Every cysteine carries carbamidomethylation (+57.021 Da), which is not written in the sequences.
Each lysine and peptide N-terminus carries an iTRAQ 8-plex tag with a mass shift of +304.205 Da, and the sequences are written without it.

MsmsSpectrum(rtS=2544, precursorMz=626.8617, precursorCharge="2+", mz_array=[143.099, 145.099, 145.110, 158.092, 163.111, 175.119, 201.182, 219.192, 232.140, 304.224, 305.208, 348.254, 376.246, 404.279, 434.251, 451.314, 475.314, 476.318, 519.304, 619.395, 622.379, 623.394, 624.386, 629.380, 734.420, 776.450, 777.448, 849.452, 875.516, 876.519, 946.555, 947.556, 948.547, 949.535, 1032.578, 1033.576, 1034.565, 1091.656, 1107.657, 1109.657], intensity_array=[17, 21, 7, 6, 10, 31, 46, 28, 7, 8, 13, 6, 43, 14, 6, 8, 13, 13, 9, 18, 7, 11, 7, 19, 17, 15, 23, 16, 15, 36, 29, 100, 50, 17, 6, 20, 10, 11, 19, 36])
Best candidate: VN[+0.9840]DALFIR (moderate, 70%)
Observed mass: 1251.709 Da
Ions assigned: 158.092 (y1-NH3+), 175.119 (y1+), 404.279 (b1+), 519.304 (b2+), 619.395 (y5+), 734.420 (y6+), 849.452 (y7+)

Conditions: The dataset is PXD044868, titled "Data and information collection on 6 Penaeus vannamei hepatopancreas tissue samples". This one is from Penaeus vannamei. Experimental condition: material: hepatopancreas; treatment: white spot syndrome virus infection; time: 12 h post infection. The digestion used trypsin. Instrument: Q Exactive HF.